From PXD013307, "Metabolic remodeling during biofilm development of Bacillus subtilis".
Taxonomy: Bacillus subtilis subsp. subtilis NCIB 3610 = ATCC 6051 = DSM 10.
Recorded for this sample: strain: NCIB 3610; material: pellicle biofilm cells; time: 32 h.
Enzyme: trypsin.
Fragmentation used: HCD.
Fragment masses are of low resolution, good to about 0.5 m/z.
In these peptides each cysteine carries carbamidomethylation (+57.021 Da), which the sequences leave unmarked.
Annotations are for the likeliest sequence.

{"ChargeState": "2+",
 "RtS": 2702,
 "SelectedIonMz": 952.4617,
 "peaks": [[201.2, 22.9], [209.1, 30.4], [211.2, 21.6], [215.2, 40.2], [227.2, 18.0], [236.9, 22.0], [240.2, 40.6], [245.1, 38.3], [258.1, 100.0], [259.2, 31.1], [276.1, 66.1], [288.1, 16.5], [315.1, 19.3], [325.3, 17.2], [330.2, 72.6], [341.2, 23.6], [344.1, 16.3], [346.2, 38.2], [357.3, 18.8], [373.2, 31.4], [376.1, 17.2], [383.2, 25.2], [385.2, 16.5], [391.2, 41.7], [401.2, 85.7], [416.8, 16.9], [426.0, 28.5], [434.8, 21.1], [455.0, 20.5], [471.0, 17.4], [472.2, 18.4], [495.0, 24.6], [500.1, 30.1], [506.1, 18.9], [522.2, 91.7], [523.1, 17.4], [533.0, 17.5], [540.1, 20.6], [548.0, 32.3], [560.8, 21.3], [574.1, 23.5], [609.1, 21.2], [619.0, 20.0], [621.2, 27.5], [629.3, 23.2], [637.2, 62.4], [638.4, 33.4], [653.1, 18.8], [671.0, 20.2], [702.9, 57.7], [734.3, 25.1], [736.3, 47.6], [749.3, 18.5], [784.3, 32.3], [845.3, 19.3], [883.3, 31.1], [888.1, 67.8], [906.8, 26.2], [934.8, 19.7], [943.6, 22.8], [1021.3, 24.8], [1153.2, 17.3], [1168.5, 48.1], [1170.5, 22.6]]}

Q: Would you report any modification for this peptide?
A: None.

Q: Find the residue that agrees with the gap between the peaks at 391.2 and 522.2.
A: The two peaks differ by 131.0; this matches methionine (M), residue mass 131.0.

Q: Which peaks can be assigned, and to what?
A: 276.1 (y2 +EK); 391.2 (y3 +D); 522.2 (y4 +M); 621.2 (y5 +V); 734.3 (y6 +L); 1168.5 (y10); 702.9 (y12++ +HV); 845.3 (y15++ +DAV); 215.2 (b2 +TL); 330.2 (b3 +D); 401.2 (b4 +A); 500.1 (b5 +V); 637.2 (b6 +H); 736.3 (b7 +V); 1170.5 (b11); 383.2 (b4-H2O); 472.2 (a5); 373.2 (a4 or y3-H2O); 943.6 (precursor-H2O++); 523.1 (y4 isotope); 638.4 (b6 isotope)

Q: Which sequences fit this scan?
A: TLDAVHVDTSMLVMDEK [very high]

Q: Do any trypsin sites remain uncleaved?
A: The peptide contains none.

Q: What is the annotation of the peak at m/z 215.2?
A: At m/z 215.2 the ion is b2, which denotes the first 2 residues (TL), charge 1+.